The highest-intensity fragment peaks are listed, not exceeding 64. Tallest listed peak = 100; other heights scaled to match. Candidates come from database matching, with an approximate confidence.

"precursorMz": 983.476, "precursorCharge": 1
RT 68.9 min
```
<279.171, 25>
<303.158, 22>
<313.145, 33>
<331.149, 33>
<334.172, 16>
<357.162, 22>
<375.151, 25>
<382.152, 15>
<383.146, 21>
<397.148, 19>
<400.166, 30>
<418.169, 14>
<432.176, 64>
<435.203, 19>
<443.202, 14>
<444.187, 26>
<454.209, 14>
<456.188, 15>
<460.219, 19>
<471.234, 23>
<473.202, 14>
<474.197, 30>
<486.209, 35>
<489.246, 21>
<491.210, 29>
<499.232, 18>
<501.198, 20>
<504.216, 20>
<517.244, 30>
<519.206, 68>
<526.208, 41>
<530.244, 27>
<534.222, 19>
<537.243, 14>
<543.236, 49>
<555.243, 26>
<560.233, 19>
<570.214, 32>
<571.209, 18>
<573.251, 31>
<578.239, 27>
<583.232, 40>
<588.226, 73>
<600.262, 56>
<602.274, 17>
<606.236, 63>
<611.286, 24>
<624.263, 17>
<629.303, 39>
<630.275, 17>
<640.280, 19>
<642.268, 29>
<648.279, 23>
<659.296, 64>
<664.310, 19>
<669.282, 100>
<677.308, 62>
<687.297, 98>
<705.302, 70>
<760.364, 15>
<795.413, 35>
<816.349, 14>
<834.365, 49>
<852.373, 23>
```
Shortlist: {"GMWGSSVFL": "99%"}
PTMs: none
Molecular formula: C46H66N10O12S
Matched intensity: 38%
Cleavages seen: 7 of 8
Organism: Homo sapiens
Neutral mass: 982.469 Da
Stretches of unproven order: G1-M2
Fragment assignments:
279.171  y2
334.172  int SVF
375.151  b3
418.169  int WGSS
432.176  b4
491.210  a5
501.198  b5-H2O
519.206  b5
578.239  a6
588.226  b6-H2O
606.236  b6
677.308  a7
687.297  b7-H2O
705.302  b7
795.413  y7
834.365  b8-H2O
852.373  b8

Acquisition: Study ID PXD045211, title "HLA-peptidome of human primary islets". The sample originates from Homo sapiens. Sample conditions: material: pancreatic islets; clinical group: non-diabetic donor; treatment: none (untreated); extract: HLA class I-bound peptides (W6/32 immunoprecipitation). No protease step here; the peptides were measured undigested. Analysis was carried out on timsTOF SCP.